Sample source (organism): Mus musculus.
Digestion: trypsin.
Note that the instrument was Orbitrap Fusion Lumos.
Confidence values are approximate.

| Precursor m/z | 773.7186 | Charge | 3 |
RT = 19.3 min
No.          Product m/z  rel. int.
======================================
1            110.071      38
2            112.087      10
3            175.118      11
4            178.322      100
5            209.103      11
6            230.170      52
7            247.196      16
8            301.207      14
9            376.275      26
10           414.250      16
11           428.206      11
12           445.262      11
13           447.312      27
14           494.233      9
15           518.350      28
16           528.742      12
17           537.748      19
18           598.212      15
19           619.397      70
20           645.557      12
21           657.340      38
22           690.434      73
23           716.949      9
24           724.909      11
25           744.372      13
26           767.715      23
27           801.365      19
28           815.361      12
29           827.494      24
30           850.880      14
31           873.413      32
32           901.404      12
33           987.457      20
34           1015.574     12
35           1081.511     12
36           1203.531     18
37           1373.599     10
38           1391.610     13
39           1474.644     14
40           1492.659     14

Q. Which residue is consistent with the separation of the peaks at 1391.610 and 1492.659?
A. It works out to 101.049, which fits threonine (T) (residue mass 101.048).

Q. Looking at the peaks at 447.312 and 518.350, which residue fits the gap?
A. Subtraction gives 71.038, which matches the residue mass of alanine (A) (71.037).

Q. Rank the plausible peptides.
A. [+229.1629]-ASGPDSENSETSTHATAAK[+229.1629]
Certainty: 99%

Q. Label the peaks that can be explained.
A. 110.071 = immonium H; 209.103 = int(HA); 230.170 = tag ion; 301.207 = b1; 376.275 = y1; 414.250 = y6^2+; 445.262 = b3; 447.312 = y2; 518.350 = y3; 619.397 = y4; 657.340 = b5; 690.434 = y5; 744.372 = b6; 767.715 = parent-18^3+; 815.361 = b14^2+; 827.494 = y6; 850.880 = b15^2+; 873.413 = b7; 901.404 = b16^2+; 987.457 = b8; 1015.574 = y8; 1203.531 = b10; 1373.599 = b12-18; 1391.610 = b12; 1474.644 = b13-18; 1492.659 = b13

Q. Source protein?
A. Protein phosphatase 1 regulatory subunit 12B (Ppp1r12b, Q8BG95), residues 749 to 767.

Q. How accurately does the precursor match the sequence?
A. The calculated m/z comes out at 773.7203, for an error of -2.2 ppm.

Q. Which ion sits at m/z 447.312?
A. The peak at m/z 447.312 comes from y2, that is, the last 2 residues (AK), charge 1+.